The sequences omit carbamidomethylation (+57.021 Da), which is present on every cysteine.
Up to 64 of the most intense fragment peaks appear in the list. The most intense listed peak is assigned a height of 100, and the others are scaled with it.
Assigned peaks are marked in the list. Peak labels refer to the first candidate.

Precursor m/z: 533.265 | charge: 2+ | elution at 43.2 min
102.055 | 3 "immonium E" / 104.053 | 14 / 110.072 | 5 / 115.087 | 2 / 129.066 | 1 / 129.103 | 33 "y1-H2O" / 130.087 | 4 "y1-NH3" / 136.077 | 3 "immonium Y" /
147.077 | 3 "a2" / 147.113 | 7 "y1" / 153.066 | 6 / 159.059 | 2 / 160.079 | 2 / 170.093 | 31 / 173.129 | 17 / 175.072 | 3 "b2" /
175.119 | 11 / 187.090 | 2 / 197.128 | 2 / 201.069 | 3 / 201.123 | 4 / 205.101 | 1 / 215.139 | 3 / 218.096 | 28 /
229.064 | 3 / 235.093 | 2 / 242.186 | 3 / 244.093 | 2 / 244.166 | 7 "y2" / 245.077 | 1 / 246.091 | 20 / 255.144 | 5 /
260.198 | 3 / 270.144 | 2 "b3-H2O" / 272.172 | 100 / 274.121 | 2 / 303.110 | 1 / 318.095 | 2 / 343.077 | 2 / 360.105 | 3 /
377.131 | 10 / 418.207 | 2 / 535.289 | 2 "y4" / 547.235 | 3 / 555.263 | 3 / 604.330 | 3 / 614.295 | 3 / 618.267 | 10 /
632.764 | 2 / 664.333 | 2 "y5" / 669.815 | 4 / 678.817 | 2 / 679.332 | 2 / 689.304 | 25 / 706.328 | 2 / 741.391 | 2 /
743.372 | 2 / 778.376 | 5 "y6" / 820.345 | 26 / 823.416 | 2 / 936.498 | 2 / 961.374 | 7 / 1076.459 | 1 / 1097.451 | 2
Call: SSLNEYQPK, 90%
Mods: none
Cleavages seen: 6 of 8
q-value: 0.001
Taxon: Homo sapiens
Observed mass: 1064.515 Da
Order not shown by the fragments: Y6-Q7
Likely also present: NMMAACDPR [z=2] - y1 175.119, b2 246.091, y2 272.172, b3 377.131, y4 547.235, y5 618.267, y6 689.304, y7 820.345

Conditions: The sample was taken from Homo sapiens. Sample conditions: material: brain tissue; clinical group: idiopathic Parkinson's disease. The proteins had been digested by trypsin. MS instrument: Q Exactive HF | fragmentation: HCD.